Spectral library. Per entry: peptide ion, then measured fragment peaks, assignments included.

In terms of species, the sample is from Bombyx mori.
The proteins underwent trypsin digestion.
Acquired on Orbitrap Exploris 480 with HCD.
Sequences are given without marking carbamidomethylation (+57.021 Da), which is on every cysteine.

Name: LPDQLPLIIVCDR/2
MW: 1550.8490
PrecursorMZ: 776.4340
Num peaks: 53
175.119 101 y1
183.150 76 a2
185.093 12 internal PD-28
197.129 11
211.145 63 b2
213.088 86 internal PD
214.156 18 internal QL-28
228.278 10
230.114 24
242.151 23 internal QL
243.134 12
244.094 42 internal DQ
290.146 13 y2
308.161 18 b3-18
313.153 19
324.229 44 internal LPL
326.172 55 b3
341.147 341 internal PDQ
343.198 56
357.177 16 internal DQL
385.170 11
408.224 11
409.211 21
426.236 113 a4
433.152 12 y3-17
436.221 14 b4-18
437.203 42 b4-17
437.315 24 internal LPLI
450.180 27 y3
454.231 318 b4
493.282 16 y8^2+
522.295 22
539.321 146 a5
549.242 40 y4
550.278 16
551.287 17 internal PDQLP
567.315 83 b5
662.330 80 y5
664.356 15
719.891 17 y12^2+
720.397 19 y12^2+ isotope
811.441 14
888.501 44 y7
890.522 15
894.546 11
968.528 19 y8-17
985.552 999 y8
1098.638 110 y9
1209.679 12 y10-17
1210.675 12 y10-17 isotope
1226.701 43 y10
1341.725 84 y11
1439.784 11
Posterior probability: 99%

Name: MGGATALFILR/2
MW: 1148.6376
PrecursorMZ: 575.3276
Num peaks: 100
120.081 278 immonium F
129.066 68 internal GA
129.102 131
130.067 33
130.087 45
136.076 112
141.066 69
143.118 111
145.098 47 internal AT-28
147.113 113
155.081 36 internal AT-18
158.093 67 y1-17
159.093 49
161.074 112 a2
171.114 64
173.056 37
173.093 82 internal AT
175.120 358 y1
186.088 53 internal GGA
189.069 335 b2
197.129 97
198.087 42
199.182 174 internal IL-28
201.124 48
212.103 350 internal GAT-18
214.156 52
226.155 69
227.176 78 internal IL
228.285 44
229.118 98
230.114 38 internal GAT
233.166 50 internal LF-28
242.151 565
244.166 633
246.091 662 b3
261.161 72 internal LF
269.124 121
271.177 60 y2-17
272.107 35
272.172 36
283.141 37
286.177 38 internal TAL
287.135 51 internal GGAT
288.204 130 y2
289.134 192 a4
297.190 74
305.183 72
310.212 53
311.172 32
317.129 72 b4
324.180 41
325.188 365
327.241 93
339.166 36
340.164 56
341.219 35
342.205 63
357.180 63
357.253 103
358.168 34
373.209 37
384.261 50 y3-17
399.225 31
400.168 53 b5-18
401.287 147 y3
410.274 50
433.244 45 internal TALF
438.271 64
440.210 116
442.264 55
443.783 38 y8-18^2+
452.247 35
470.265 61
471.201 42 b6-18
471.293 35
507.292 35
525.302 46
548.357 454 y4
548.457 31
551.321 72
553.302 188
568.347 779
647.354 100
661.442 531 y5
666.381 87
681.431 384
732.479 615 y6
749.367 33 b8
779.461 61
789.497 37
796.269 35
796.459 771
833.527 785 y7
904.568 159 y8
909.542 490
943.565 34
961.586 394 y9
1000.609 89
1001.596 49
1018.608 999 y10
Posterior probability: 99%